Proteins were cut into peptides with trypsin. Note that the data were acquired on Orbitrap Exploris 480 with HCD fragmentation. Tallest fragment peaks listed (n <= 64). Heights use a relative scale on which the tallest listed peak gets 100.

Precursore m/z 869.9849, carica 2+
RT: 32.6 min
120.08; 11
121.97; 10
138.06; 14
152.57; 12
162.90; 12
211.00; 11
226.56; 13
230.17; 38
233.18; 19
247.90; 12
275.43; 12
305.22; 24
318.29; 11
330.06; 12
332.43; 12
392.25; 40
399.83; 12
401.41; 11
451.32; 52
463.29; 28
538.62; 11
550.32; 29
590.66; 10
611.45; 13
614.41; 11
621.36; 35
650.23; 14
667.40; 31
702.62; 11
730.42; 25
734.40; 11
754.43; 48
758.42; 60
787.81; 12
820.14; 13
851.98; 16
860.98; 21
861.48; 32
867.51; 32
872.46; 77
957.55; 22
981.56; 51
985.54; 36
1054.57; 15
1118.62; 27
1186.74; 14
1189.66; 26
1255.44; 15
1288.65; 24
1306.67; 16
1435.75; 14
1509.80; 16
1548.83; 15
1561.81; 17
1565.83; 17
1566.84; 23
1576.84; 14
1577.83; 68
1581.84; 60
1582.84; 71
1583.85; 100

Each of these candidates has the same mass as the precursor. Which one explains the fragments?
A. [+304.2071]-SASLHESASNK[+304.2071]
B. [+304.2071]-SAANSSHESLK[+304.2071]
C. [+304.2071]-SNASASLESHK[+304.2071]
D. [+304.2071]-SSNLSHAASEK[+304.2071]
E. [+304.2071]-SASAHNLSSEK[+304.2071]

E, namely [+304.2071]-SASAHNLSSEK[+304.2071]. Counting the matched b and y ions gives 6 for A, 4 for B, 3 for C, 4 for D and 15 for E.

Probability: 99%
Explained peaks: [(305.22, "intact tag"), (392.25, "b1+"), (451.32, "y1+"), (463.29, "b2+"), (550.32, "b3+"), (621.36, "b4+"), (667.40, "y3+"), (730.42, "a5+"), (754.43, "y4+"), (758.42, "b5+"), (860.98, "p-H2O++"), (861.48, "p-NH3++"), (867.51, "y5+"), (872.46, "b6+"), (957.55, "a7+"), (981.56, "y6+"), (985.54, "b7+"), (1054.57, "b8-H2O+"), (1118.62, "y7+"), (1189.66, "y8+"), (1288.65, "b10+")]